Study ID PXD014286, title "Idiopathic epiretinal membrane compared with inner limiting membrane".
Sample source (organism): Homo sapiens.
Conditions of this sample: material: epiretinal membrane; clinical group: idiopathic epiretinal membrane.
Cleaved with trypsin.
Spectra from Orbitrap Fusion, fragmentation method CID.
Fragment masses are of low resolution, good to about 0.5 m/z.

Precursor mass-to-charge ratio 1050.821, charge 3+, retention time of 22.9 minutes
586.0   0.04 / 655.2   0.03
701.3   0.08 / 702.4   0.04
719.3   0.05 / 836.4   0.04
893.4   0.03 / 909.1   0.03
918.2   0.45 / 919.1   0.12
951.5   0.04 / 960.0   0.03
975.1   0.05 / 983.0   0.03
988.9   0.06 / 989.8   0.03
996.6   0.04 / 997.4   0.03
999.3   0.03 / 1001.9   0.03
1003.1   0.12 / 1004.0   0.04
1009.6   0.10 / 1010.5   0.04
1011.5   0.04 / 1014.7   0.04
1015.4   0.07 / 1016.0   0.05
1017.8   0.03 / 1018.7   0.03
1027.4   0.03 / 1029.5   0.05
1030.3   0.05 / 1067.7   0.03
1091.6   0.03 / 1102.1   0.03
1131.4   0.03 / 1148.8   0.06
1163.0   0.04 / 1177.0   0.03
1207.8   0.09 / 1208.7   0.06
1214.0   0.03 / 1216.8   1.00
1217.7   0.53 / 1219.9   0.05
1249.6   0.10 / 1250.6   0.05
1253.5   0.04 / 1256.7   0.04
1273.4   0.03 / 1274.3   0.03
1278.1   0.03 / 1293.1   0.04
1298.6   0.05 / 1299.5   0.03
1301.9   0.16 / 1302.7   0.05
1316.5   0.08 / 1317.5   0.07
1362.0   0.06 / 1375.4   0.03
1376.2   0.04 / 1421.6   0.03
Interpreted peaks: 836.4 y(8)+; 893.4 y(9)+; 1091.6 y(11)+; 1249.6 y(13)+; 1421.6 y(15)+; 918.2 y(19)++; 1003.1 y(21)++; 1067.7 y(22)++; 1216.8 y(25)++; 1301.9 y(27)++; 719.3 b(8)+; 1316.5 b(14)+; 951.5 b(20)++; 701.3 b(8)-H2O+; 1207.8 y(25)-H2O++ or y(25)-NH3++; 702.4 b(8)-H2O+ M+1; 1250.6 y(13)+ M+1; 1317.5 b(14)+ M+1
Putative IDs: {"GESGAM[Oxidation]GLP[Oxidation]GQEGLP[Oxidation]GKDGDTGPTGPQGPQGPR": "possible"}
Precursor neutral mass: 3149.441 Da